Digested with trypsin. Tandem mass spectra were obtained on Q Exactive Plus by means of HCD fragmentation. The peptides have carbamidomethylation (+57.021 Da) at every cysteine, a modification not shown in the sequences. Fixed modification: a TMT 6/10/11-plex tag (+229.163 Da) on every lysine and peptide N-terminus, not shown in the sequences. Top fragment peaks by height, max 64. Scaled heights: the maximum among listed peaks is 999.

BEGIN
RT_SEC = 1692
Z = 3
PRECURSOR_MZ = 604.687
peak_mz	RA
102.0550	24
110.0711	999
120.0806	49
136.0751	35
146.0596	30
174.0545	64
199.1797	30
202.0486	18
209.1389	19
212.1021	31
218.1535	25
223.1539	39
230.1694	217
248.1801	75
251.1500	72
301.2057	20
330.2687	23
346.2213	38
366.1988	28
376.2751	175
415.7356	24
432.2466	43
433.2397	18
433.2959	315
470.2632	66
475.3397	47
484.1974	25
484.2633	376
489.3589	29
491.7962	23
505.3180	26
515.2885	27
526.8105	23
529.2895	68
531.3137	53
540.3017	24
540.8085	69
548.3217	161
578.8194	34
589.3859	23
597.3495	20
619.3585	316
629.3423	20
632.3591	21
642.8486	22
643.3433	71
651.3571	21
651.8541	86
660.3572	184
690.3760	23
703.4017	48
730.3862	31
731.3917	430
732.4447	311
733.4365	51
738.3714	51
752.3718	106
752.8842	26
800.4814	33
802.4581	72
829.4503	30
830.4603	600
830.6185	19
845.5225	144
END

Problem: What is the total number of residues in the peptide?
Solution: 13 residues long.

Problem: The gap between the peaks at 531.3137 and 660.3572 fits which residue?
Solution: The interval measures 129.0435 and matches glutamate (E), residue mass 129.0426.

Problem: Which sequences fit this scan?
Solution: AMVEAVHLIADGK
Probability correct: 99%

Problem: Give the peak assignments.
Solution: 376.2751 (y1), 433.2959 (y2), 548.3217 (y3), 619.3585 (y4), 732.4447 (y5), 845.5225 (y6), 491.7962 (y7 2+), 301.2057 (b1), 432.2466 (b2), 531.3137 (b3), 660.3572 (b4), 731.3917 (b5), 830.4603 (b6), 484.2633 (b7 2+), 540.8085 (b8 2+), 597.3495 (b9 2+), 690.3760 (b11 2+), 632.3591 (y10-H2O 2+), 703.4017 (a5), 223.1539 (int HL-CO), 251.1500 (int HL), 102.0550 (immonium E), 110.0711 (immonium H), 230.1694 (tag ion)

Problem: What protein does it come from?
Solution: 10-formyltetrahydrofolate dehydrogenase (ALDH1L2, A0A8V0YC05), residues 197 to 209.